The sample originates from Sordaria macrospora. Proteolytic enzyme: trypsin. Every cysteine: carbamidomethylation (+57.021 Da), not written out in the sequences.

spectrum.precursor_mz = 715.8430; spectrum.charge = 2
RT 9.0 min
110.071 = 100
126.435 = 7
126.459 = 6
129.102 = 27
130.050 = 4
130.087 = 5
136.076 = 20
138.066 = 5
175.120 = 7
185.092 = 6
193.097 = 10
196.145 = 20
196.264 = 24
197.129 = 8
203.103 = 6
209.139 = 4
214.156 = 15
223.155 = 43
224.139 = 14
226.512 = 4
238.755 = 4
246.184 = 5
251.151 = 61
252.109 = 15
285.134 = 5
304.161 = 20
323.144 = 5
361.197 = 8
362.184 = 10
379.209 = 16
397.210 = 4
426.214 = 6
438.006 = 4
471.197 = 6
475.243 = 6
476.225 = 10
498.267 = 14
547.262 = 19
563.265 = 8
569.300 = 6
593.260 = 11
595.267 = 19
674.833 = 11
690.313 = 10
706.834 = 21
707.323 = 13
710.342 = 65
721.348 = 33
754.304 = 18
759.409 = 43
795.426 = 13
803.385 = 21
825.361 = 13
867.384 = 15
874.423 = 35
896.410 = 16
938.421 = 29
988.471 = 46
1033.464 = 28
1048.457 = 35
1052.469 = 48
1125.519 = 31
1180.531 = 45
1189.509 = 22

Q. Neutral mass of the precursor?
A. Subtract 1.00728 from the m/z and multiply the result by 2: 1429.671 Da.

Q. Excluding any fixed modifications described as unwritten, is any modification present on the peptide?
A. No.

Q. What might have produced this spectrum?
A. HLFHADPDDHVK (98%)

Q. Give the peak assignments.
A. 110.071 (imm(H)); 710.342 (y6); 251.151 (b2); 1180.531 (y10); 223.155 (a2); 1048.457 (b9); 721.348 (b6); 1033.464 (y9); 129.102 (y1-H2O); 706.834 (precursor-H2O²⁺); 896.410 (y8); 498.267 (y4); 825.361 (y7); 707.323 (precursor-NH3²⁺); 593.260 (b10²⁺); 471.197 (int(FHAD)); 130.087 (y1-NH3); 285.134 (int(FH)); 246.184 (y2)
Probably mixed in: QIHNALSM[+15.9949]SEER, 2+, precursor 715.84. Ions: 175.120 (y1); 304.161 (y2); 379.209 (b3); 754.304 (y6); 867.384 (y7); 938.421 (y8); 1052.469 (y9)